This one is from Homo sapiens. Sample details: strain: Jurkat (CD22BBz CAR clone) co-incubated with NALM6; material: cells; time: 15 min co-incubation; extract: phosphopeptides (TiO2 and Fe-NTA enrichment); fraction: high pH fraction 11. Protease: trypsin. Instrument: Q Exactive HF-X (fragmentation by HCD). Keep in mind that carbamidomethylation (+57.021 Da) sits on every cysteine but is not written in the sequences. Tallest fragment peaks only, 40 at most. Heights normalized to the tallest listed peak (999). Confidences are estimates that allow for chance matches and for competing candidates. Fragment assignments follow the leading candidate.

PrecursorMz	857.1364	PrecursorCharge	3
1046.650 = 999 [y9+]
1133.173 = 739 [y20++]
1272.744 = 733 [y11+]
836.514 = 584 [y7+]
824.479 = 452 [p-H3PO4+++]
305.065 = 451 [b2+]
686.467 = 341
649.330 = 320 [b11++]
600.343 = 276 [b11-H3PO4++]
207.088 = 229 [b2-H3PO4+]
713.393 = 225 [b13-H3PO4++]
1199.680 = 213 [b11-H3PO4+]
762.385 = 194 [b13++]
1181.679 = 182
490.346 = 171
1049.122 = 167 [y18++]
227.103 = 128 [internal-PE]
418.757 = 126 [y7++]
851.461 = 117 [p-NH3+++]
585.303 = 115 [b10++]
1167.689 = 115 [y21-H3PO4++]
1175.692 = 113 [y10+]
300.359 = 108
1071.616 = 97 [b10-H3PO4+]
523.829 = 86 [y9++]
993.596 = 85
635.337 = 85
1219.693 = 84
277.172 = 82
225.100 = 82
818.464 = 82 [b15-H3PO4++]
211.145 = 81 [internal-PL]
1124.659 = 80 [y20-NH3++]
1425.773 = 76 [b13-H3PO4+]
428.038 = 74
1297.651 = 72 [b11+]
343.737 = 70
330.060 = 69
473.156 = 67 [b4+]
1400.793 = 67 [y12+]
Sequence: HS[Phospho]PAPR[Label:13C(6)]PLVQQPEPLPIQVAFR[Label:13C(6)], 90%
Mods: phosphorylation on S2, a heavy SILAC label on R6 and a heavy SILAC label on R22
Intensity explained: 83%
Bond coverage: 7 of 21
Taxon: Homo sapiens
Measured neutral mass: 2568.387 Da